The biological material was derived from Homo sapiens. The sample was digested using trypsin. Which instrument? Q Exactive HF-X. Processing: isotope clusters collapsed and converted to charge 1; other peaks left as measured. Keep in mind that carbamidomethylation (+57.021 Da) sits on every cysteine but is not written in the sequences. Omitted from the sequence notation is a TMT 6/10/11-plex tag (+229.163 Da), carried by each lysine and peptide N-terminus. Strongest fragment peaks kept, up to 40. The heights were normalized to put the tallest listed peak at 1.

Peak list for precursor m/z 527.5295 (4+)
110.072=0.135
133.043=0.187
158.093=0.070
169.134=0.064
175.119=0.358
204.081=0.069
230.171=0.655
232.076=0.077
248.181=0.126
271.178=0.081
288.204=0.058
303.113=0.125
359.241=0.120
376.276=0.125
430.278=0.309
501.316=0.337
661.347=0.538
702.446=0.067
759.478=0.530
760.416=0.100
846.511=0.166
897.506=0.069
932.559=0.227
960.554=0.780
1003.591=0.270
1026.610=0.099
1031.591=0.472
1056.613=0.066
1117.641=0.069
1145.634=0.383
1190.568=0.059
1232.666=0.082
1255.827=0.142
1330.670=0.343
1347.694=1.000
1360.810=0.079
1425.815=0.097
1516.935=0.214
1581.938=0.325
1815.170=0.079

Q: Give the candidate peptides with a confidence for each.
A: KGDSNANSDVCAAALR
Certainty: near certain

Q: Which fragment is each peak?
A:
  175.119 y1+
  288.204 y2+
  359.241 y3+
  430.278 y4+
  501.316 y5+
  661.347 y6+
  760.416 y7+
  759.478 b3+
  846.511 b4+
  960.554 b5+
  1031.591 b6+
  1145.634 b7+
  1232.666 b8+
  1347.694 b9+
  158.093 y1-NH3+
  271.178 y2-NH3+
  1330.670 b9-NH3+
  932.559 a5+
  1003.591 a6+
  1117.641 a7+
  204.081 internal-CA-CO
  232.076 internal-CA
  303.113 internal-CAA
  133.043 imm(C(cam))
  230.171 intact tag